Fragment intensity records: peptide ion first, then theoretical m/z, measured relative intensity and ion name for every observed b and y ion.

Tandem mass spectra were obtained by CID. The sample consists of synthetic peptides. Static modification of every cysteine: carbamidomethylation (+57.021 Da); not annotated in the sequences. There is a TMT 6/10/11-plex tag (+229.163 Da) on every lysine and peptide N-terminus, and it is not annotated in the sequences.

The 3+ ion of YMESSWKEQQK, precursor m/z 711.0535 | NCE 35
376.276	35	y1
393.234	27	b1
504.334	19	y2
524.274	19	b2
559.850	31	y5++
632.393	42	y3
653.317	62	b3
685.863	62	b7++
696.406	31	y7++
740.349	100	b4
750.384	77	b8++
761.435	31	y4
804.443	46	y9++
814.413	42	b9++
827.381	12	b5
869.964	92	y10++
878.442	54	b10++
1013.460	8	b6
1118.693	4	y5

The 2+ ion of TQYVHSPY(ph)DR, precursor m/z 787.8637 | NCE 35
290.146	2	y2
331.218	12	b1
359.134	3	y5++
427.663	2	y6++
429.737	2	b5++
459.276	29	b2
473.253	10	b6++
477.197	1	y7++
521.780	2	b7++
533.176	6	y3
558.729	5	y8++
622.340	50	b3
630.228	84	y4
643.294	7	b8++
700.808	18	b9++
717.260	100	y5
721.408	94	b4
854.319	53	y6
858.467	79	b5
945.499	73	b6
953.388	27	y7
1042.552	2	b7
1116.451	26	y8
1285.582	3	b8
1400.609	49	b9

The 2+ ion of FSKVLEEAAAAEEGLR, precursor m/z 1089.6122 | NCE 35
345.224	26	y3
377.239	12	b1
444.233	1	y9++
464.271	7	b2
474.267	37	y4
603.310	14	y5
629.817	1	y12++
674.347	22	y6
679.352	1	y13++
681.905	46	b8++
717.424	64	b9++
745.384	38	y7
752.942	63	b10++
788.461	32	b11++
816.421	41	y8
821.529	71	b3
852.982	30	b12++
857.980	14	y14++
887.458	100	y9
901.497	69	y15++
917.504	32	b13++
920.597	80	b4
946.014	46	b14++
1002.556	31	b15++
1016.501	91	y10
1033.681	59	b5
1145.543	60	y11
1162.724	87	b6
1258.627	86	y12
1291.766	83	b7
1357.696	64	y13
1362.803	46	b8
1433.840	56	b9
1504.878	38	b10
1575.915	28	b11
1704.957	38	b12
1714.954	9	y14
1801.986	26	y15
1834.000	34	b13
1891.021	7	b14

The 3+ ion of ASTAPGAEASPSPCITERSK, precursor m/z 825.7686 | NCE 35
301.207	4	b1
310.208	6	y3++
376.276	3	y1
388.239	6	b2
425.253	2	y5++
463.308	5	y2
481.795	1	y6++
489.287	16	b3
560.324	38	b4
561.811	9	y7++
610.337	15	y8++
619.409	4	y3
653.853	1	y9++
657.377	2	b5
702.379	38	y10++
714.398	6	b6
745.895	17	y11++
748.451	2	y4
781.414	38	y12++
785.435	12	b7
845.935	5	y13++
849.499	5	y5
881.454	3	y14++
909.964	8	y15++
914.478	17	b8
958.491	100	y16++
962.583	2	y6
985.515	11	b9
994.009	16	y17++
1006.999	5	b18++
1044.533	10	y18++
1050.515	3	b19++
1072.547	15	b10
1088.049	17	y19++
1219.667	9	y8
1256.632	5	b12
1306.699	3	y9
1403.751	12	y10
1490.783	4	y11
1561.821	2	y12
1761.900	1	y14